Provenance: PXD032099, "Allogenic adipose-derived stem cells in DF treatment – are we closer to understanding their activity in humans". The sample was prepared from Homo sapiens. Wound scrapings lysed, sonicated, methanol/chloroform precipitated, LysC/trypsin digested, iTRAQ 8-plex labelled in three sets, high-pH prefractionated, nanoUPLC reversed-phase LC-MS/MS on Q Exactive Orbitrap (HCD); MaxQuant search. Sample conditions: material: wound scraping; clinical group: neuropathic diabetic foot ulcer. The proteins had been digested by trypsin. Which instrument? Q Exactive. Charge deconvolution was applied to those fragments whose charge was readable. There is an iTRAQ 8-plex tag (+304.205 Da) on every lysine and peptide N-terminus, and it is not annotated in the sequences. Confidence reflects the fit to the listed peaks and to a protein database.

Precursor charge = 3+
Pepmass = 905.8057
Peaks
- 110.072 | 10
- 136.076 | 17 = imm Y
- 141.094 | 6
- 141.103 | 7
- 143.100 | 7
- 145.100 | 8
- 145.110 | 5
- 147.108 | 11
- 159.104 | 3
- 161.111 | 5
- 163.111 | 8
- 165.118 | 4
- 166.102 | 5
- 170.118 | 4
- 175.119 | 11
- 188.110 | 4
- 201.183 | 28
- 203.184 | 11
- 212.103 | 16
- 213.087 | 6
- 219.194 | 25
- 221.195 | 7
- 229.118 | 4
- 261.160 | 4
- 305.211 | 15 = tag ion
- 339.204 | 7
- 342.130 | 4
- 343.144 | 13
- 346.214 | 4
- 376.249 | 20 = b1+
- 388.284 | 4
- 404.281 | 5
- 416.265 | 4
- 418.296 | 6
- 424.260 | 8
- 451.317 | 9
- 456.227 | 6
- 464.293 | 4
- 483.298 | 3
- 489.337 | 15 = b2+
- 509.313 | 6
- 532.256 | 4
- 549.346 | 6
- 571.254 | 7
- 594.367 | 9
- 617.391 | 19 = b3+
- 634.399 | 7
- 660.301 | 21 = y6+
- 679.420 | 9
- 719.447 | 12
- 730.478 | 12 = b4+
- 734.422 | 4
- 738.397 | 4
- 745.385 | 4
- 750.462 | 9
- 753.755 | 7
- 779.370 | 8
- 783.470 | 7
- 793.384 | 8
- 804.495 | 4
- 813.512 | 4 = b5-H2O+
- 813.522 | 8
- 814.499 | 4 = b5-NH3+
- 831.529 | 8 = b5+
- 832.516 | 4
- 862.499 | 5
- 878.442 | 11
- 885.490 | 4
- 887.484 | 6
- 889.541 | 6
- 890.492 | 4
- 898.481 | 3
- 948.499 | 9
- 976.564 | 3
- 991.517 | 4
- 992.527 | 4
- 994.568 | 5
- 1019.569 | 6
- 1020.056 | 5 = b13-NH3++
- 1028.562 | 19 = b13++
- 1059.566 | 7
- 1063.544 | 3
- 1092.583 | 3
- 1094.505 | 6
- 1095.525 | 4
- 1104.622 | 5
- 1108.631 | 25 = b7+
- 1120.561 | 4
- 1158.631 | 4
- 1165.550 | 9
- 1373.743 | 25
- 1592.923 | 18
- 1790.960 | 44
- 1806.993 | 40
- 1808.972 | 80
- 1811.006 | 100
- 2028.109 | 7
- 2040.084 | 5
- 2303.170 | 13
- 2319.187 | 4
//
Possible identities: {"AIQLTYNPDESSKPNMIDA": 0.99}
Modified residues: only the fixed ones; Elemental formula: C104[13C]14H191N29[15N]2O39S; Theoretical neutral mass: 2714.4047 Da; Precursor error: -3.5 ppm; Backbone bonds with an ion: 7 of 18; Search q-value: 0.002; Protein: Fibrinogen gamma chain (FGG, P02679)